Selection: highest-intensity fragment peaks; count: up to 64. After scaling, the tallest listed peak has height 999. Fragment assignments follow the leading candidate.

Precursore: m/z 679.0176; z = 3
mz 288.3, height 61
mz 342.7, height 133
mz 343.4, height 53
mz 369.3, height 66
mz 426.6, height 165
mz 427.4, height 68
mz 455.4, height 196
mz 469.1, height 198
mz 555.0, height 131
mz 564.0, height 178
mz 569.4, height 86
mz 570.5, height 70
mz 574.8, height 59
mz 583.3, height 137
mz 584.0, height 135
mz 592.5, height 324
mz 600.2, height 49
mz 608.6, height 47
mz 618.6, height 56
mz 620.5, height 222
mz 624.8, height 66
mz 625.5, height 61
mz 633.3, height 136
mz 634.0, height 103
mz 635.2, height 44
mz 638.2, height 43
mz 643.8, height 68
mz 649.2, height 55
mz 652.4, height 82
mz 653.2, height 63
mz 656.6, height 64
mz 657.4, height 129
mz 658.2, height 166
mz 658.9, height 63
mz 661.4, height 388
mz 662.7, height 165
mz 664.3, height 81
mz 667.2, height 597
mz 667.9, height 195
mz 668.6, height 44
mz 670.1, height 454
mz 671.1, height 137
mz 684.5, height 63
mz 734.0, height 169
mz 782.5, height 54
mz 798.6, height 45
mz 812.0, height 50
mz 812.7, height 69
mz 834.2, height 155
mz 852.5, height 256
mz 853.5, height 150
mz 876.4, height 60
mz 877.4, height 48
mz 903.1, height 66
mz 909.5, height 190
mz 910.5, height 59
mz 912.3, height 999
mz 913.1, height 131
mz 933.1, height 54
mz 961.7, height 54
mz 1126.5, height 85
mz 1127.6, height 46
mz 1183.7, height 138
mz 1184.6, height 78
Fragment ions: [(369.3, "y3 +PPR"), (684.5, "y6 +PM(ox)A"), (852.5, "y8 +PA"), (909.5, "y9 +G"), (455.4, "y9²⁺"), (734.0, "y15²⁺"), (812.0, "y16²⁺ +R"), (876.4, "y17²⁺ +E"), (912.3, "y18²⁺ +A"), (961.7, "y19²⁺ +V"), (569.4, "b5"), (1126.5, "b11"), (564.0, "b11²⁺"), (1183.7, "b12 +G"), (592.5, "b12²⁺"), (798.6, "b16²⁺"), (834.2, "b17²⁺ +A"), (555.0, "b11-H2O²⁺"), (853.5, "y8 isotope"), (910.5, "y9 isotope"), (1127.6, "b11 isotope"), (1184.6, "b12 isotope")]
Peptide candidates:
  IVAERPGTNSTGPAPM(ox)APPR (80%)
  IVAERPGTNSTGPAP(ox)MAPPR (10%)
Protein: Transcription intermediary factor 1-beta (TRIM28, Q13263); Protein positions: 408-427

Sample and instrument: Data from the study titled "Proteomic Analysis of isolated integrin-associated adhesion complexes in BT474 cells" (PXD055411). The sample comes from Homo sapiens. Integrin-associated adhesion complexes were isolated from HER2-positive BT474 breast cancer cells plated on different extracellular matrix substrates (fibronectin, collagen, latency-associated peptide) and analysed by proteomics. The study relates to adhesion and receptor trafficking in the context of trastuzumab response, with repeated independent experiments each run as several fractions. Sample conditions: strain: BT474; material: isolated integrin-associated adhesion complexes. The instrument used was LTQ FT. Expect fragment mass errors of up to 0.5 m/z.